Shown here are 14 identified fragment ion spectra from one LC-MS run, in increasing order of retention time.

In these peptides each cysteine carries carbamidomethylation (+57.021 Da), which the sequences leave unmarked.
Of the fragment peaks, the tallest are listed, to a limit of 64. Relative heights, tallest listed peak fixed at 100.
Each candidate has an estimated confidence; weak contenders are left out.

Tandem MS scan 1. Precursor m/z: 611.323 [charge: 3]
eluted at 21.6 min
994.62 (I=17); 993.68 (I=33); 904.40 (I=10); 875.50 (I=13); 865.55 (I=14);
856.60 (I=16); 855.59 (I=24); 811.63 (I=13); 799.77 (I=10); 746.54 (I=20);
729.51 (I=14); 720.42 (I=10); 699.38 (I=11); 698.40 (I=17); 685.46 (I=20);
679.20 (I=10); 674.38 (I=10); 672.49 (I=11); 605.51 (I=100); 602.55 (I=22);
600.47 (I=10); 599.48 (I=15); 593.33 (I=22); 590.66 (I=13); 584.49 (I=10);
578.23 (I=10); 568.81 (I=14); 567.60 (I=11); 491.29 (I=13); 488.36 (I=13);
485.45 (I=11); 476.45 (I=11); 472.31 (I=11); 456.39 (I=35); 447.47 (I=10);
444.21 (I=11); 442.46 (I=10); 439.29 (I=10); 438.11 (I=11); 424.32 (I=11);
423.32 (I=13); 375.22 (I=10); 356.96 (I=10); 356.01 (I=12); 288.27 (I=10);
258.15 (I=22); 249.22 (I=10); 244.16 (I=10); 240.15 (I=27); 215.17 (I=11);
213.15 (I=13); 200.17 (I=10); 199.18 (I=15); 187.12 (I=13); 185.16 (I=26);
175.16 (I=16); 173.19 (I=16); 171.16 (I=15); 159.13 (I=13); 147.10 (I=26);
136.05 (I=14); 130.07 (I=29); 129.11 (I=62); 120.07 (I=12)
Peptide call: ESEEKIIEKEEIVEK, 0.90
From protein: Protein GrpE 1 (grpE1, P57340); Position in protein: 46-60; Residues the ladder does not order: E1-E8, V13-E14
Interpreted peaks: 129.11 -> y1-H2O; 147.10 -> y1; 258.15 -> y2-H2O; 375.22 -> y3; 438.11 -> y7^2; 488.36 -> y4; 605.51 -> precursor-H2O^3; 698.40 -> b6-H2O; 746.54 -> y6

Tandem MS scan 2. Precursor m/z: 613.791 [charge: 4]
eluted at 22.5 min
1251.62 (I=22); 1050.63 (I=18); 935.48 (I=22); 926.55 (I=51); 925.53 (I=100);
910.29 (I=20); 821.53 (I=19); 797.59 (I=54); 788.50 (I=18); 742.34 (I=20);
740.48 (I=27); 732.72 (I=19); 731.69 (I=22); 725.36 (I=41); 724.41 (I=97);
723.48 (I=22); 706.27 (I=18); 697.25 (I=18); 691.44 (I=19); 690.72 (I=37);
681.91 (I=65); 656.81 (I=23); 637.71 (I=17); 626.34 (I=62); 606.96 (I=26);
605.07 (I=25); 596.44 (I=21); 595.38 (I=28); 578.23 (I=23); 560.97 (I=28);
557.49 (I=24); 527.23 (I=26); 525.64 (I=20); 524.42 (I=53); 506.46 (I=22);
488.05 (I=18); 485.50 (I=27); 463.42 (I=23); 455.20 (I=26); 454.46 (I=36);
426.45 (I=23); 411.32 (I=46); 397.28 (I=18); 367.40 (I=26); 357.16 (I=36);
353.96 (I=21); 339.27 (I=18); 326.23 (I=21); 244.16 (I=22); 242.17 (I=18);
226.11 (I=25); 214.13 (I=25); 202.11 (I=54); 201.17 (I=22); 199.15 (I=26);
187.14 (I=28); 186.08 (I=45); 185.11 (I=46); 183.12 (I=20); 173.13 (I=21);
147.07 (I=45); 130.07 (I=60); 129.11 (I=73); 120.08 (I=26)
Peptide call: ETNKWTVNVESNDSDDKETIK, 0.90
From protein: Flagellar hook protein FlgE (flgE, P57422); Position in protein: 208-228; Residues the ladder does not order: E1-V7, S11-N12, S14-D15, D16-I20
Interpreted peaks: 129.11 -> y1-H2O; 147.07 -> y1; 242.17 -> y2-H2O; 367.40 -> y6^2; 455.20 -> b4-H2O or y12-H2O^3; 626.34 -> y11^2; 690.72 -> y12^2; 740.48 -> y13^2; 742.34 -> b6-H2O; 788.50 -> y14-H2O^2; 797.59 -> y14^2; 935.48 -> y8; 1050.63 -> y9; 1251.62 -> y11

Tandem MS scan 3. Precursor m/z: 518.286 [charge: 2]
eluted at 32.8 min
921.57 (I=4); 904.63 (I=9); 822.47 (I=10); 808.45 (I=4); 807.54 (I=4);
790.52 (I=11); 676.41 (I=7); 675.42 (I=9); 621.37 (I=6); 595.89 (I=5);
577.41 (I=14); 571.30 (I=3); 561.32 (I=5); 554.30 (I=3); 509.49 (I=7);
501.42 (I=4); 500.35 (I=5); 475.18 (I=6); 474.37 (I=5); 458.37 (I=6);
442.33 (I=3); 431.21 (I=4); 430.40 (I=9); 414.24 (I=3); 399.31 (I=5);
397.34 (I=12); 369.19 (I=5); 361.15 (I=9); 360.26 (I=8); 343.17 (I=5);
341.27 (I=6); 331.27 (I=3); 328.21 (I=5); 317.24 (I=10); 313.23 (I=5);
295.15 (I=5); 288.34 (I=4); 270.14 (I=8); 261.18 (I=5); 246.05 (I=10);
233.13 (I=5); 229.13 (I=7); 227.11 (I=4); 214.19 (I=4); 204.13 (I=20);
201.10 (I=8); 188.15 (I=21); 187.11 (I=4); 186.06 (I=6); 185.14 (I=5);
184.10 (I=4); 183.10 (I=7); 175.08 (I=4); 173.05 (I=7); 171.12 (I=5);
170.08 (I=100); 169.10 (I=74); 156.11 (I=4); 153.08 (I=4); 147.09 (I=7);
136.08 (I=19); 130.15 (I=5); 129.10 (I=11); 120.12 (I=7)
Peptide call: MIGQFVNVK, 0.90
From protein: tRNA-2-methylthio-N(6)-dimethylallyladenosine synthase (miaB, P57516); Position in protein: 417-425; Residues the ladder does not order: I2-Q4
Interpreted peaks: 120.12 -> immonium F; 129.10 -> y1-H2O; 147.09 -> y1; 227.11 -> b2-H2O; 246.05 -> y2; 343.17 -> y3-NH3; 360.26 -> y3; 430.40 -> b4; 442.33 -> y4-NH3; 577.41 -> b5; 790.52 -> b7; 904.63 -> y8

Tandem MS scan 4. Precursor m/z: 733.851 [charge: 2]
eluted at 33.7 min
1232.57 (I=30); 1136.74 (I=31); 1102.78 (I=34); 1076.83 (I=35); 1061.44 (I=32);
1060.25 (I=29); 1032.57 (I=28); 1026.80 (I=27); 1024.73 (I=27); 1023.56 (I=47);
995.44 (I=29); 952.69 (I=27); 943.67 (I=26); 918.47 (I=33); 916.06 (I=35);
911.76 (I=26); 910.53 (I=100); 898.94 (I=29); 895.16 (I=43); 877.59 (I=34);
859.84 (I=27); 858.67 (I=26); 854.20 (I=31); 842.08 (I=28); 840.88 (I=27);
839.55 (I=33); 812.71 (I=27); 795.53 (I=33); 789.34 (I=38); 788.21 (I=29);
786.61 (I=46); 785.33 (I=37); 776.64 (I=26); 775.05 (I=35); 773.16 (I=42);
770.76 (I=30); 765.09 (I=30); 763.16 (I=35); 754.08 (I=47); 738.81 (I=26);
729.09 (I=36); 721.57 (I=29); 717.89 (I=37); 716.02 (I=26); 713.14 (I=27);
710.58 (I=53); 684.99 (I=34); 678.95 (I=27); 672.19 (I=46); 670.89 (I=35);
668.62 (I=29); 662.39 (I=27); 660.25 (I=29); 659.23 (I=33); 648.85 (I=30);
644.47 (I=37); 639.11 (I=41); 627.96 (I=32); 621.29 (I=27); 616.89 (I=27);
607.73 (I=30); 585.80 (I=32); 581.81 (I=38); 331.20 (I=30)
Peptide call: AMQLIAEYEGEGR, 0.90
From protein: Anthranilate synthase component 1 (trpE, Q44695); Position in protein: 435-447; Residues the ladder does not order: A1-Q3, Y8-R13
Interpreted peaks: 331.20 -> b3; 710.58 -> y6; 839.55 -> y7; 910.53 -> y8; 1023.56 -> y9; 1024.73 -> y9 isotope; 1032.57 -> b9-NH3; 1136.74 -> y10

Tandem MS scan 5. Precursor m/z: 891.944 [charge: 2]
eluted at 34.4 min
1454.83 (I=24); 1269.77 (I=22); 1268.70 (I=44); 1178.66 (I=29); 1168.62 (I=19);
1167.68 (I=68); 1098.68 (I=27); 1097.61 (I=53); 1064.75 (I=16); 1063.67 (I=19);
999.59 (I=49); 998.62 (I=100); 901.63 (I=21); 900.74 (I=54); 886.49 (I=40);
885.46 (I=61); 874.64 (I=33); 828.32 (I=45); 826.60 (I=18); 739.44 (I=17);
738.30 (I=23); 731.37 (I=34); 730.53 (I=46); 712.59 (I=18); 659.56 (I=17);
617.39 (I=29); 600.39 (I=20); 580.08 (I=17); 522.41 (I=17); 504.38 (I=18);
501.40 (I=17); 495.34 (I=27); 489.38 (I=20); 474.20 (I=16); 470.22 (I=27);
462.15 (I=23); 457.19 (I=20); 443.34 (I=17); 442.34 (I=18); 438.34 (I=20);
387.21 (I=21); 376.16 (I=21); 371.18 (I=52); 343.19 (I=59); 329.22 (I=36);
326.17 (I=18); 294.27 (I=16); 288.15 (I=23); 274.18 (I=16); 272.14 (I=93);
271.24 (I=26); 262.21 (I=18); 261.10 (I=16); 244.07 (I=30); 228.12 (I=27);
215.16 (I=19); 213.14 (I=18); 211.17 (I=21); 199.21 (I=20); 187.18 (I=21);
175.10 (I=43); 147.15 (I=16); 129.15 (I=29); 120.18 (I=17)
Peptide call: VQTWTGGNLNYSLSSR, 0.99
From protein: 3'(2'),5'-bisphosphate nucleotidase CysQ (cysQ, P57624); Position in protein: 237-252; Residues the ladder does not order: V1-Q2, Y11-S12, L13-S14
Interpreted peaks: 175.10 -> y1; 211.17 -> b2-NH3; 228.12 -> b2; 262.21 -> y2; 329.22 -> b3; 462.15 -> y4; 470.22 -> y8^2; 712.59 -> y6; 730.53 -> b7; 826.60 -> y7; 1167.68 -> y11; 1168.62 -> y11 isotope; 1268.70 -> y12; 1269.77 -> y12 isotope; 1454.83 -> y13

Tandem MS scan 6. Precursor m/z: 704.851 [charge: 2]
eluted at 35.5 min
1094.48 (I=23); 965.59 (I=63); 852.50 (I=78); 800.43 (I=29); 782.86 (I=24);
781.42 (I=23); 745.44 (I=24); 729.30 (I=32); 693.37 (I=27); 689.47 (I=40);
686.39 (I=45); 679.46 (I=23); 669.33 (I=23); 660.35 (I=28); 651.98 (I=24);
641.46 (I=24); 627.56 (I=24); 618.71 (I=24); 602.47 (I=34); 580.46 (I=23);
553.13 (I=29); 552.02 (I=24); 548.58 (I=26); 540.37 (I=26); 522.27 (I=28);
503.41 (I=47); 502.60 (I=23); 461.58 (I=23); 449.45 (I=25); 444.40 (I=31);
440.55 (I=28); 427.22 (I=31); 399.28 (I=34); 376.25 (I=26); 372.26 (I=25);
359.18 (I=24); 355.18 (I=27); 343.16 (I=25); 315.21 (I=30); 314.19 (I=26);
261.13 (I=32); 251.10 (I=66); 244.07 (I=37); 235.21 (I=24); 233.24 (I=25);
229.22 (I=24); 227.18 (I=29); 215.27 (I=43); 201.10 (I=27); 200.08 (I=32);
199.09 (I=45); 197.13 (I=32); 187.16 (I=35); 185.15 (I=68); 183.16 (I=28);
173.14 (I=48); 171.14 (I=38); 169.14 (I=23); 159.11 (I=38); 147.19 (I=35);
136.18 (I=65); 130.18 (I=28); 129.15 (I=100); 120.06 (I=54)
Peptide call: LSNELYDALENK, 0.99
From protein: Small ribosomal subunit protein uS7 (rpsG, P57594); Position in protein: 120-131; Residues the ladder does not order: L1-N3, D7-A8, L9-E10
Interpreted peaks: 129.15 -> y1-H2O; 136.18 -> immonium Y; 147.19 -> y1; 173.14 -> a2; 183.16 -> b2-H2O; 261.13 -> y2; 315.21 -> b3; 372.26 -> y3-H2O; 444.40 -> b4; 503.41 -> y4; 540.37 -> b5-NH3; 689.47 -> y6; 852.50 -> y7; 965.59 -> y8; 1094.48 -> y9

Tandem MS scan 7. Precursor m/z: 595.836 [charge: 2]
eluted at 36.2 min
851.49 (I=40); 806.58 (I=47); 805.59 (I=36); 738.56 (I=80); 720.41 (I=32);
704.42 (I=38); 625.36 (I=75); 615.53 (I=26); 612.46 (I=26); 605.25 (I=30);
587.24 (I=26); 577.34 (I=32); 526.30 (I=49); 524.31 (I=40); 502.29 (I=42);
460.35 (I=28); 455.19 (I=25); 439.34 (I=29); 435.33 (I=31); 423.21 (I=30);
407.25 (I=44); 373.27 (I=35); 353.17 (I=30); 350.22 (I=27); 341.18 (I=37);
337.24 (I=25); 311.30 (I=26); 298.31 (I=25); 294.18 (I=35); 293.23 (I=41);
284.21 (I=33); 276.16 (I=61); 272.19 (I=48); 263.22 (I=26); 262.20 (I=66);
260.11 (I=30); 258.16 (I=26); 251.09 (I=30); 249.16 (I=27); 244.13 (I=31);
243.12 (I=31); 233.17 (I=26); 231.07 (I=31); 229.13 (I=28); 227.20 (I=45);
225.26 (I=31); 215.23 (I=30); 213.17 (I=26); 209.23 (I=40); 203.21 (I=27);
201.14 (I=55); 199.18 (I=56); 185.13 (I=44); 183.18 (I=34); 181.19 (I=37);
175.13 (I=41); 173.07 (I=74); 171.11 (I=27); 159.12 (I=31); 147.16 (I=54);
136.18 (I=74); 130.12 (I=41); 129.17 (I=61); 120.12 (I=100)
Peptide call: EPLLLVSYEK, 0.99
From protein: Glycine--tRNA ligase alpha subunit (glyQ, P57236); Position in protein: 237-246; Residues the ladder does not order: E1-P2
Interpreted peaks: 129.17 -> y1-H2O; 136.18 -> immonium Y; 147.16 -> y1; 199.18 -> a2; 227.20 -> b2; 258.16 -> y2-H2O; 276.16 -> y2; 435.33 -> b4-H2O; 439.34 -> y3; 526.30 -> y4; 625.36 -> y5; 738.56 -> y6; 851.49 -> y7

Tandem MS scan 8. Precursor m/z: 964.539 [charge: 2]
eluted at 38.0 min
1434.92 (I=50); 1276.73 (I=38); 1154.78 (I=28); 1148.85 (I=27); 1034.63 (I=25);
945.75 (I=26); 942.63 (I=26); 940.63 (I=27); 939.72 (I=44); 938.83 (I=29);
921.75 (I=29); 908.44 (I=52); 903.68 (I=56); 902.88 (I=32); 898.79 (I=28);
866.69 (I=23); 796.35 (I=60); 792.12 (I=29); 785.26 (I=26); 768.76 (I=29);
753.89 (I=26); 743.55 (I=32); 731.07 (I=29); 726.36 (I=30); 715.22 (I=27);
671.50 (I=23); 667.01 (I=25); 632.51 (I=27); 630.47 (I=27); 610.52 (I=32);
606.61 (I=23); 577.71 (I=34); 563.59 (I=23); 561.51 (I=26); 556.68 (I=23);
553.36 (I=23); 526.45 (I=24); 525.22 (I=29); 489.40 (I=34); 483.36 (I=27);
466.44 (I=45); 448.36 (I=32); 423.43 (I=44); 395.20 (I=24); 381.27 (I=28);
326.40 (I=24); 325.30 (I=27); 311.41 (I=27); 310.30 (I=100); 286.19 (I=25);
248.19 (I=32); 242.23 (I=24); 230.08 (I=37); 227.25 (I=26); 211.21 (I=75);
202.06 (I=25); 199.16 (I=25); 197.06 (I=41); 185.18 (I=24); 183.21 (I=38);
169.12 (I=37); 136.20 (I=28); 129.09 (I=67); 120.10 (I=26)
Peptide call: IPVIAGTGANATTEAISLTK, 0.99
From protein: 4-hydroxy-tetrahydrodipicolinate synthase (dapA, P57197); Position in protein: 71-90; Residues the ladder does not order: G6-T7, A9-N10, A11-E14, S17-L18, T19-K20
Interpreted peaks: 129.09 -> y1-H2O; 183.21 -> a2; 211.21 -> b2; 248.19 -> y2; 310.30 -> b3; 423.43 -> b4; 448.36 -> y4; 466.44 -> a5; 561.51 -> y5; 610.52 -> y12^2; 632.51 -> y6; 908.44 -> y19^2; 1034.63 -> y10; 1276.73 -> y13; 1434.92 -> y15

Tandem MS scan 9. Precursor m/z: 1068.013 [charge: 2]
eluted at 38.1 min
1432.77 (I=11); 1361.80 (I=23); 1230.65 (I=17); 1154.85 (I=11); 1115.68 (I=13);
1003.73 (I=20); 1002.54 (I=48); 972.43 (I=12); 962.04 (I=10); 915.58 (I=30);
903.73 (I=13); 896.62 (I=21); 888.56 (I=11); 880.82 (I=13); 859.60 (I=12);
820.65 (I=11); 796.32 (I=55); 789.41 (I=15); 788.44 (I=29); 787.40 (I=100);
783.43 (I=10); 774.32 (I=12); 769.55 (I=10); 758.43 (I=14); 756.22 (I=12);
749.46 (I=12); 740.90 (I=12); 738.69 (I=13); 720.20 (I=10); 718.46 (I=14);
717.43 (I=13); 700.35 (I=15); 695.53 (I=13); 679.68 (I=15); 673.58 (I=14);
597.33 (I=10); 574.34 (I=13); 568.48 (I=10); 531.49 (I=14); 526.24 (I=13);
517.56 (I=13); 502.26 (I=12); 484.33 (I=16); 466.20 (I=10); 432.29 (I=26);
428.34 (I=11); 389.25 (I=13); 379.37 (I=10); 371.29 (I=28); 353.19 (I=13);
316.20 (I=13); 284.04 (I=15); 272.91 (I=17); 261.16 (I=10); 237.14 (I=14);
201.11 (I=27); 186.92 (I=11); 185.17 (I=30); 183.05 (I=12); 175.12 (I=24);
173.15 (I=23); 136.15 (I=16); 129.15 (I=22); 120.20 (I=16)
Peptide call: TVSTISNAMDISQPNNWTR, 0.99
From protein: Threonine synthase (thrC, P57289); Position in protein: 295-313; Residues the ladder does not order: T1-V2, S3-T4, S6-N7, P14-T18
Interpreted peaks: 173.15 -> a2; 175.12 -> y1; 183.05 -> b2-H2O; 201.11 -> b2; 371.29 -> b4-H2O; 389.25 -> b4; 484.33 -> b5-H2O; 502.26 -> b5; 774.32 -> b8; 787.40 -> y6; 788.44 -> y6 isotope; 888.56 -> b9-NH3; 915.58 -> y7; 1002.54 -> y8; 1003.73 -> y8 isotope; 1115.68 -> y9; 1230.65 -> y10; 1361.80 -> y11; 1432.77 -> y12

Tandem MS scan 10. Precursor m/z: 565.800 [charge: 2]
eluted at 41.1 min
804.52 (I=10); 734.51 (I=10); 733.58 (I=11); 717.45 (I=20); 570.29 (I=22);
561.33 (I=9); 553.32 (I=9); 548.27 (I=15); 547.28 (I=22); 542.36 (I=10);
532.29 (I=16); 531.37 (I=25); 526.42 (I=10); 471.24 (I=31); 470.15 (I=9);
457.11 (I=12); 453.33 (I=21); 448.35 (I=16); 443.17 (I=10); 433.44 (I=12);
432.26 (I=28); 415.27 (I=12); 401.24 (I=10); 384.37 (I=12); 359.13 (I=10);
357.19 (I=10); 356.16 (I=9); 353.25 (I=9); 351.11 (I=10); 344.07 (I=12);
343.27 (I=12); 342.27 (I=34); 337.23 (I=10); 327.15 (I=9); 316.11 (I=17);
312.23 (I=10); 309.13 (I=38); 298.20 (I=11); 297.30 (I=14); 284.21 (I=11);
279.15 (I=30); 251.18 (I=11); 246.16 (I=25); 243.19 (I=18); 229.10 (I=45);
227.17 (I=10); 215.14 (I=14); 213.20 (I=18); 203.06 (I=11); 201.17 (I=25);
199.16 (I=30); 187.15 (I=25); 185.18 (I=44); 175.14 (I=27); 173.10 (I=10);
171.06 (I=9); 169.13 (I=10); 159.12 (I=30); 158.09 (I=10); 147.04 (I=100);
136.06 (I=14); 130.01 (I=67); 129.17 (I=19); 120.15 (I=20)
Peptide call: VEIEVLSDVQ, 0.99
From protein: Outer membrane protein A (ompA, P57414); Position in protein: 340-349; Residues the ladder does not order: V1-E2, L6-D8
Interpreted peaks: 130.01 -> y1-NH3; 147.04 -> y1; 201.17 -> a2; 229.10 -> b2; 246.16 -> y2; 342.27 -> b3; 471.24 -> b4; 561.33 -> y5; 570.29 -> b5

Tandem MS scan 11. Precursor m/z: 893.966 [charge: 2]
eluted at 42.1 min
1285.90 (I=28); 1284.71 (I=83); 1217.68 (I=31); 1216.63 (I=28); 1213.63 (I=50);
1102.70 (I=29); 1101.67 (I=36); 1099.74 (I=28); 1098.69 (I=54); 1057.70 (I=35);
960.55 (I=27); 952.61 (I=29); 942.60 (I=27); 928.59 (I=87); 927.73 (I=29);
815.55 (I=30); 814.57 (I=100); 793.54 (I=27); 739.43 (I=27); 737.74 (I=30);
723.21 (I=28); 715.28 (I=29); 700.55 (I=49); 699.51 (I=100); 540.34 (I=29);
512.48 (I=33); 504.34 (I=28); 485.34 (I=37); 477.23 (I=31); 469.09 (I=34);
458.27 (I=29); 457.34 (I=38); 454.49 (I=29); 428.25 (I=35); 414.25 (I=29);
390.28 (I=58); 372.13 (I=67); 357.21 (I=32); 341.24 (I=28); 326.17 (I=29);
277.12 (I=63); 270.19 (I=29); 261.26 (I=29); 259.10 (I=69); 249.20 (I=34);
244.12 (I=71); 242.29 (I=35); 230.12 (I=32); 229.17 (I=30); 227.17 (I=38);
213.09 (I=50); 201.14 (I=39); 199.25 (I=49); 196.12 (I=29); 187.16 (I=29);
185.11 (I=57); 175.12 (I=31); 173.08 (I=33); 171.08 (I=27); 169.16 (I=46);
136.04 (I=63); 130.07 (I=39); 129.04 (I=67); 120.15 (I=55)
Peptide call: EM(+15.99)LIADGINPNELLTK, 0.90
From protein: DNA-binding protein H-NS homolog (hns, P57360); Position in protein: 63-78; Residues the ladder does not order: E1-M2, G7-I8, P10-K16
Interpreted peaks: 249.20 -> a2; 259.10 -> b2-H2O; 277.12 -> b2; 372.13 -> b3-H2O; 390.28 -> b3; 485.34 -> b4-H2O; 699.51 -> y13^2 or y6-H2O; 814.57 -> y7; 815.55 -> y7 isotope; 928.59 -> y8; 1098.69 -> y10; 1099.74 -> y10 isotope; 1213.63 -> y11; 1284.71 -> y12; 1285.90 -> y12 isotope

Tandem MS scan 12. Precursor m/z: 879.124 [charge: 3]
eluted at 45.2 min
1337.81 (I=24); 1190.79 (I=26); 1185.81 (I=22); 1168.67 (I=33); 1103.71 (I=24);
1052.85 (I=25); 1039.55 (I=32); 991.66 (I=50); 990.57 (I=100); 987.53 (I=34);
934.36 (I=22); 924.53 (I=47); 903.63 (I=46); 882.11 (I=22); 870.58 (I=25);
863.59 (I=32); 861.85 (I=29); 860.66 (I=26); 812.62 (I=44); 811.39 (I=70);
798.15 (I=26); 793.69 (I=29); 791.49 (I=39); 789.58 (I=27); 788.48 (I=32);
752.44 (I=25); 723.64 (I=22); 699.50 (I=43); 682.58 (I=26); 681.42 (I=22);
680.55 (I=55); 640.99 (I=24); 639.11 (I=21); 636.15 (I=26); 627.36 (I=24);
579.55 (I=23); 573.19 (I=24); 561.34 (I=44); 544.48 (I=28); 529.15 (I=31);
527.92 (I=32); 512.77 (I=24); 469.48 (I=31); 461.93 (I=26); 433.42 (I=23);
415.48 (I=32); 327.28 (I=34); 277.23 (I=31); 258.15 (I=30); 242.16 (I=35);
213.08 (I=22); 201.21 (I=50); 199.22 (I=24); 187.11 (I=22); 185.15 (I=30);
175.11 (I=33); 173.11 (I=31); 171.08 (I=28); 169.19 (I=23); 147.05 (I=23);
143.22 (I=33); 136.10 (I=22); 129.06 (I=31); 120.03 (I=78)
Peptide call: IGAISSGISGSGPTIFSISDNINTAQK, 0.99
From protein: Homoserine kinase (thrB, O66132); Position in protein: 252-278; Residues the ladder does not order: I1-G2, I4-I8, S9-G12, P13-I15, N21-I22, N23-Q26
Interpreted peaks: 120.03 -> immonium F; 129.06 -> y1-H2O; 143.22 -> a2; 147.05 -> y1; 171.08 -> b2; 242.16 -> b3; 258.15 -> y2-NH3; 561.34 -> y5; 640.99 -> b15-H2O^2; 699.50 -> b8; 723.64 -> b16^2; 788.48 -> y7; 903.63 -> y8; 924.53 -> b20^2; 987.53 -> b12; 990.57 -> y9; 991.66 -> y9 isotope; 1103.71 -> y10; 1190.79 -> y11; 1337.81 -> y12

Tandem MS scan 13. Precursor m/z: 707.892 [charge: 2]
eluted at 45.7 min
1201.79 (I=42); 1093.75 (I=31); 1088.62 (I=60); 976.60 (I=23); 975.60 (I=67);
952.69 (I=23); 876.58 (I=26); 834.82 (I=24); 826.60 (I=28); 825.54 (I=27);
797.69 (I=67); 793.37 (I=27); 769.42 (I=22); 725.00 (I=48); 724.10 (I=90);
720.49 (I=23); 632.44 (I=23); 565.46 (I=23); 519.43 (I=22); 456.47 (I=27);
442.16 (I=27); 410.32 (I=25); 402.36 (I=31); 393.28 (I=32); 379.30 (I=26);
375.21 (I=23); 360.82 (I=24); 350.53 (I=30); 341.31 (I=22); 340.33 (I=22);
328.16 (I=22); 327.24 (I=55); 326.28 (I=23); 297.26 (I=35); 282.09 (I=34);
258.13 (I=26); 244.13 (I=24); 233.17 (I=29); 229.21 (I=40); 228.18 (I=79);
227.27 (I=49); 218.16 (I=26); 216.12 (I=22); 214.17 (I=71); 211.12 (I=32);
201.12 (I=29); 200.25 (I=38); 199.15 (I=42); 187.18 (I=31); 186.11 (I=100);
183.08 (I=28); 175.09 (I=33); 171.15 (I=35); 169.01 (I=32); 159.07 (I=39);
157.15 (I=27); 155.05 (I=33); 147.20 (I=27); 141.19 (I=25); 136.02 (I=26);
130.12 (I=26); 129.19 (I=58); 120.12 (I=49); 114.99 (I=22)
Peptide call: NVLIVEDIIDSGK, 0.99
From protein: Hypoxanthine phosphoribosyltransferase (hpt, P57291); Position in protein: 94-106; Residues the ladder does not order: N1-V2, E6-D7, I9-G12
Interpreted peaks: 129.19 -> y1-H2O; 147.20 -> y1; 186.11 -> a2 or y2-H2O; 214.17 -> b2; 327.24 -> b3; 519.43 -> y5; 632.44 -> y6; 876.58 -> y8; 975.60 -> y9; 976.60 -> y9 isotope; 1088.62 -> y10; 1201.79 -> y11

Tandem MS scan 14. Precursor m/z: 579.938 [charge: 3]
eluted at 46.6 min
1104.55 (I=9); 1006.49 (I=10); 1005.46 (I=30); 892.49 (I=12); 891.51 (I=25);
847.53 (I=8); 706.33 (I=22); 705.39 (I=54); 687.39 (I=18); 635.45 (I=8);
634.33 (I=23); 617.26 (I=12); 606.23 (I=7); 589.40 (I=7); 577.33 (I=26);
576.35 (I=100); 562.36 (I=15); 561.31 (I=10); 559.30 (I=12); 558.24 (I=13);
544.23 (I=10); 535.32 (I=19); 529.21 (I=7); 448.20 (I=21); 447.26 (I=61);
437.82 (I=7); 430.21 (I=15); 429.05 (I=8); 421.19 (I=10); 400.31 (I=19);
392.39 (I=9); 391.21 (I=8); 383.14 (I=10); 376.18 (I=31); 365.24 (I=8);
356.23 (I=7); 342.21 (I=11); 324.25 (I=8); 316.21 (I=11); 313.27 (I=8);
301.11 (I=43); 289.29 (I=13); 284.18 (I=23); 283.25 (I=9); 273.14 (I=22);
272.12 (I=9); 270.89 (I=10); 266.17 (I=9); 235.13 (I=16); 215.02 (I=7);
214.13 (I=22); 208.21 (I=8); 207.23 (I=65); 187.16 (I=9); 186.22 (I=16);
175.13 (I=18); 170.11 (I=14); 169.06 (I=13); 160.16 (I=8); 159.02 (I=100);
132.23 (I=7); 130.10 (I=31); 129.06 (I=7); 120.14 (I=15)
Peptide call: SFWNVVNWEEASNR, 0.99
From protein: Superoxide dismutase [Mn] (sodA, P57286); Position in protein: 187-200; Residues the ladder does not order: S1-F2
Interpreted peaks: 120.14 -> immonium F; 159.02 -> immonium W; 175.13 -> y1; 207.23 -> a2; 235.13 -> b2; 289.29 -> y2; 376.18 -> y3; 421.19 -> b3; 430.21 -> y4-NH3; 447.26 -> y4; 448.20 -> y4 isotope; 535.32 -> b4; 558.24 -> y5-H2O; 576.35 -> y5; 577.33 -> y5 isotope; 606.23 -> a5; 617.26 -> b5-NH3; 634.33 -> b5; 635.45 -> b5 isotope; 687.39 -> y6-H2O; 705.39 -> y6; 706.33 -> y6 isotope; 847.53 -> b7; 891.51 -> y7; 892.49 -> y7 isotope; 1005.46 -> y8; 1006.49 -> y8 isotope; 1104.55 -> y9

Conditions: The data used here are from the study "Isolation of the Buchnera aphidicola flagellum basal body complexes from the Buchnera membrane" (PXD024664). Source organism: Buchnera aphidicola str. APS (Acyrthosiphon pisum). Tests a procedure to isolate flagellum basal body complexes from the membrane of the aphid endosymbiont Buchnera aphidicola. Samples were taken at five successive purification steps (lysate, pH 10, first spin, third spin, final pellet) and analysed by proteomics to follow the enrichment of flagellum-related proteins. Buchnera cells isolated from pea aphids, lysed (lysozyme, EDTA, Triton, DNase), pH 10, 5000g spins, 30,000g pellet in TET buffer; SDS-PAGE bands excised; C18 nanoLC-MS/MS on Orbitrap Fusion, HCD; SEQUEST/Proteome Discoverer. Conditions of this sample: strain: APS (symbiont of Acyrthosiphon pisum); material: Buchnera cells isolated from pea aphids; host: Acyrthosiphon pisum line LSR1, 4th instar. The proteins had been digested by trypsin. For these measurements the instrument was Orbitrap Fusion. Fragments were measured at unit resolution, so match them within 0.5 m/z.